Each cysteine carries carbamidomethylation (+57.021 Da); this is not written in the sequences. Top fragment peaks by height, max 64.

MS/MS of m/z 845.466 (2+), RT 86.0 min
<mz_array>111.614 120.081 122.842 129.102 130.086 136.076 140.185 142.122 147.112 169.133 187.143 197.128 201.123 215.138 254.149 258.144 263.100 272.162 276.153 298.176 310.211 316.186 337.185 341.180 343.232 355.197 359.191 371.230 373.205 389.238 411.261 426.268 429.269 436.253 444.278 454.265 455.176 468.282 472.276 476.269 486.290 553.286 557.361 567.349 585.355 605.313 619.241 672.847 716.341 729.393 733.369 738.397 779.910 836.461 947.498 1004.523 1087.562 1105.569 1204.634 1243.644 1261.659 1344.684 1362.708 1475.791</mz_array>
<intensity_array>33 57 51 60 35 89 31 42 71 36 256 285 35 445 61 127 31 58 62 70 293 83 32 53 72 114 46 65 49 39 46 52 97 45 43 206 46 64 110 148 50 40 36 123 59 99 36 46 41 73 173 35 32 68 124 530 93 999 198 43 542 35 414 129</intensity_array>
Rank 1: ITLTGVTGTIQESLEK
Chance of being right: 99%
Molecular formula: C73H128N18O27
Monoisotopic mass: 1688.9196 Da
Backbone bonds with an ion: 13 of 15
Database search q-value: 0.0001
Organism: Marchantia polymorpha
Residues the ladder does not order: I1-T2, T9-I10
Fragment annotation: {"129.102": "y1-H2O", "130.086": "y1-NH3", "147.112": "y1", "187.143": "a2", "197.128": "b2-H2O", "201.123": "int(VT)", "215.138": "b2", "258.144": "y2-H2O", "276.153": "y2", "298.176": "int(TLT-H2O)", "310.211": "b3-H2O", "316.186": "int(TLT)", "359.191": "int(TGVT)", "371.230": "y3-H2O", "373.205": "int(TLTG)", "389.238": "y3", "411.261": "b4-H2O", "429.269": "b4", "468.282": "b5-H2O", "476.269": "y4", "486.290": "b5", "553.286": "y10++", "557.361": "a6", "567.349": "b6-H2O", "585.355": "b6", "605.313": "y5", "672.847": "y13-H2O++", "716.341": "y6-NH3", "729.393": "y14-H2O++", "733.369": "y6", "738.397": "y14++", "779.910": "y15-H2O++", "836.461": "parent-H2O++", "947.498": "y8", "1004.523": "y9", "1087.562": "y10-H2O", "1105.569": "y10", "1204.634": "y11", "1243.644": "y12-H2O", "1261.659": "y12", "1344.684": "y13-H2O", "1362.708": "y13", "1475.791": "y14"}

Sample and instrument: The biological material was derived from Marchantia polymorpha. Recorded for this sample: run type: fraction series; material: thallus with rhizoids; pooled conditions: Tak-1, Tak-2, Mpfer-1, Mpmri-1; extract: strong cation exchange fractionation; fraction: SCX fraction 6. Protease used: trypsin. Spectra were acquired by HCD fragmentation; the instrument was Q Exactive Plus.